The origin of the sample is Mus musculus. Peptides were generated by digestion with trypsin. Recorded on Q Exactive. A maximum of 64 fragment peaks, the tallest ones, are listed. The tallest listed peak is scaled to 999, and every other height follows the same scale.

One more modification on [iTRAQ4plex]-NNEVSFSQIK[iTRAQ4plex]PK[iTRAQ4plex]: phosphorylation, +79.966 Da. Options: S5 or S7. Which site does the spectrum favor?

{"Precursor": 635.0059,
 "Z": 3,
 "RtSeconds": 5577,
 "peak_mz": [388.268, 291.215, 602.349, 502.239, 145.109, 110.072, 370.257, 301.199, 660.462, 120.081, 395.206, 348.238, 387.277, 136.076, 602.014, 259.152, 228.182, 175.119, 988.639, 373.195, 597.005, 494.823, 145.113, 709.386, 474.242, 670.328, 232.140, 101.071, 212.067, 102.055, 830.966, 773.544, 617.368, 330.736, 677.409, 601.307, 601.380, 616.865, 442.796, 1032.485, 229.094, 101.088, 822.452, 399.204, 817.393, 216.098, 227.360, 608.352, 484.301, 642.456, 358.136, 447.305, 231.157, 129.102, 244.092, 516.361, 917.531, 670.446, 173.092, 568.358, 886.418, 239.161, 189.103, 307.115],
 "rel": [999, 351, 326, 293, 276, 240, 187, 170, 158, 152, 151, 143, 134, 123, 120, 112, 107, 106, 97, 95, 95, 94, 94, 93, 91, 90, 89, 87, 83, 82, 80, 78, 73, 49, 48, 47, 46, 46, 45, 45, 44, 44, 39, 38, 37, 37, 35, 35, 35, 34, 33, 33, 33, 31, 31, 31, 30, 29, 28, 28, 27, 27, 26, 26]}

Localized to S5: [iTRAQ4plex]-NNEVS[Phospho]FSQIK[iTRAQ4plex]PK[iTRAQ4plex]. ion(s): y6 2+ at 494.823, y7 2+ at 568.358 and y6 at 988.639 | fits: S5 | does not fit: S7.

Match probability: 0.99
Fragment ions:
mz,ion
101.071,imm Q
102.055,imm E
120.081,imm F
145.109,whole tag
216.098,int. SQ
231.157,a1
244.092,int. NE
259.152,b1
291.215,y1
330.736,y3 2+
370.257,y2-H2O
373.195,b2
387.277,y4 2+
388.268,y2
442.796,y5-NH3 2+
474.242,a3
494.823,y6 2+
502.239,b3
568.358,y7 2+
601.307,b4
601.380,int. SQIK[iTRAQ4plex]
602.349,prec-H3PO4 3+
642.456,y3-H2O
660.462,y3
670.328,b5-H3PO4
709.386,b10-H3PO4 2+
773.544,y4
817.393,b6-H3PO4
988.639,y6
1032.485,b8-H3PO4